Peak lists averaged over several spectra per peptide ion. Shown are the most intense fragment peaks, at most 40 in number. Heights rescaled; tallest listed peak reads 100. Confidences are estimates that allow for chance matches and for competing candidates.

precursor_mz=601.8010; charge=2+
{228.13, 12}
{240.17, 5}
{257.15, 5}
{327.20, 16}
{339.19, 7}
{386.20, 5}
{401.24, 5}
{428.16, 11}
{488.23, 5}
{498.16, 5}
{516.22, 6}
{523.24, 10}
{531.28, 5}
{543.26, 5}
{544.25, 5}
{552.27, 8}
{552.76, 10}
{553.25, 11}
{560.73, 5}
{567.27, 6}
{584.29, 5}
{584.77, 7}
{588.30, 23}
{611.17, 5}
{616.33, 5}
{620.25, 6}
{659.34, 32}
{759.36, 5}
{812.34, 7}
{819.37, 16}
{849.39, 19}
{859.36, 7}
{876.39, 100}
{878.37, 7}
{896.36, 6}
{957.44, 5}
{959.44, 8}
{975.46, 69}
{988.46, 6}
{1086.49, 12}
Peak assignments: 531.28 y5, 588.30 y6, 659.34 y7, 819.37 y8, 876.39 y9, 975.46 y10, 488.23 y10(2+), 552.27 y11(2+), 228.13 b2, 327.20 b3, 544.25 b5, 386.20 y3-NH3, 859.36 y9-NH3, 1086.49 y11-NH3
Peptide: VQVGC[Carbamidomethyl]AGGAQQK
Certainty: confident, 99%
Runners-up: none close
PTMs: carbamidomethylation on C5 | Molecular formula: C48H83N17O17S | Monoisotopic mass: 1201.5874 Da | Explained intensity: 63% | Order taken from the database: G8-K12

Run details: Sample from Zea mays. Fragmentation mode: CID.